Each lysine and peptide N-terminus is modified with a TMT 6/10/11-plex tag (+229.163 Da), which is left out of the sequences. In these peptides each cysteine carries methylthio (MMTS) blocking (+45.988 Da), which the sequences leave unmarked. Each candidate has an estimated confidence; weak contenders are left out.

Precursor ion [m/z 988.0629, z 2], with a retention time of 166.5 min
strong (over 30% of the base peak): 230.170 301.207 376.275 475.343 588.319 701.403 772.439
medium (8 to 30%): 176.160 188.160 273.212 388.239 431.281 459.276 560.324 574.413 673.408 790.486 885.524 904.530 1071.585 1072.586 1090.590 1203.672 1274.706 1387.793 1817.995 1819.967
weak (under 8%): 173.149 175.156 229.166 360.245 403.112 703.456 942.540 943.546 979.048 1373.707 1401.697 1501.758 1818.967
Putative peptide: ASAELALGENSEVVK (confidence 99%)
PTMs: only the fixed ones
Explained intensity: 90%
Observed mass: 1974.111 Da
Order not fixed by the main ion series: none
Ions assigned: 230.170 intact tag, 588.319 b4, 376.275 y1, 772.439 b6, 701.403 b5, 475.343 y2, 301.207 b1, 388.239 b2, 459.276 b3, 885.524 b7, 574.413 y3, 560.324 a4, 1090.590 y8, 273.212 a1, 431.281 a3, 1274.706 y10, 904.530 y6, 790.486 y5, 1203.672 y9, 1072.586 y8-H2O, 673.408 a5, 1071.585 b9, 1387.793 y11, 1401.697 b12, 360.245 a2, 703.456 y4, 943.546 b8 13C, 979.048 parent-H2O^2, 942.540 b8, 1373.707 a12

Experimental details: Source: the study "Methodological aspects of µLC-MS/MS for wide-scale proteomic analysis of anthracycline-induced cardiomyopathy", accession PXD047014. organism=Oryctolagus cuniculus. The study tests whether microflow LC-MS/MS can replace nanoflow LC-MS/MS for deep TMT-based proteomics, applied to rabbit left ventricular myocardium from severe daunorubicin-induced cardiomyopathy. Three daunorubicin-treated and three saline control rabbits were TMT-labelled, pooled, and analysed after 1D or 2D (high-pH fractionation) separation. Sample details: strain: New Zealand White; material: left ventricular myocardium; tmt channels: daunorubicin-treated and saline control, 3 animals each. The proteins underwent trypsin digestion. How were the spectra acquired? On Q Exactive, using HCD.